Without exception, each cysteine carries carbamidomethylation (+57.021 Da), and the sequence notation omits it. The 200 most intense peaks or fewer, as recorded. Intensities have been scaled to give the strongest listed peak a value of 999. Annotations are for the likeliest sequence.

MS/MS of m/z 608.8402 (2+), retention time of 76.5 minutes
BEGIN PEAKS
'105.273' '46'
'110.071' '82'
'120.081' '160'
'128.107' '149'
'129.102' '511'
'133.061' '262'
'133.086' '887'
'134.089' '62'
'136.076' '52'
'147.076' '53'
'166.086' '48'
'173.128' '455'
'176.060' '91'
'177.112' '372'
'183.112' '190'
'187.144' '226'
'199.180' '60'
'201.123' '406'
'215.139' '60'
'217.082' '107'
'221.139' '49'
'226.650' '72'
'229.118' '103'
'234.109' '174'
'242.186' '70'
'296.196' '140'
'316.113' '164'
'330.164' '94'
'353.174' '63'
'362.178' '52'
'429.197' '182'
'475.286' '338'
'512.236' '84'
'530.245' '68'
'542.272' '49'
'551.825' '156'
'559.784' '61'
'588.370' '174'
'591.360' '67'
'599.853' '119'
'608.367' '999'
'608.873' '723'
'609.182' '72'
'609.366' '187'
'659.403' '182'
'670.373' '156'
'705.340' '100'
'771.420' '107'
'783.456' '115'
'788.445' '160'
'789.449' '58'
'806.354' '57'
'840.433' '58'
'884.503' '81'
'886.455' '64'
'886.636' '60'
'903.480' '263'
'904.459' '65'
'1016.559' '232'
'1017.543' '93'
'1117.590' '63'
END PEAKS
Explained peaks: [(133.061, "y_1"), (173.128, "a_2"), (183.112, "b_2-H2O"), (187.144, "internal TL-CO"), (201.123, "b_2"), (215.139, "internal TL"), (217.082, "y_2-NH3"), (229.118, "internal LD"), (234.109, "y_2"), (242.186, "internal IK"), (296.196, "b_3-H2O"), (316.113, "internal DEA"), (330.164, "y_3-NH3"), (429.197, "internal LDEA"), (475.286, "y_4"), (588.370, "y_5"), (659.403, "y_6"), (771.420, "y_7-NH3"), (788.445, "y_7"), (789.449, "y_7 13C"), (886.455, "y_8-NH3"), (903.480, "y_8"), (1016.559, "y_9"), (1117.590, "y_10")]
Best candidate: VTLDEAIKITN - very strong
Modified residues: none | Elemental formula: C53H93N13O19 | Error: -4.3 ppm | Bond coverage: 9 of 10 | Precursor neutral mass: 1215.666 Da | Peptide ends: one end was not made by the enzyme

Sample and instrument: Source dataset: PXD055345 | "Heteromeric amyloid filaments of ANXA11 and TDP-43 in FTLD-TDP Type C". The sample is from Homo sapiens. Conditions of this sample: material: prefrontal cortex, sarkosyl-insoluble filament extract; clinical group: FTLD-TDP type C; extract: sarkosyl-insoluble, chymotrypsin digest; fraction: 5. The peptides result from digestion with chymotrypsin. Fragmentation by HCD; spectra measured on Q Exactive Plus.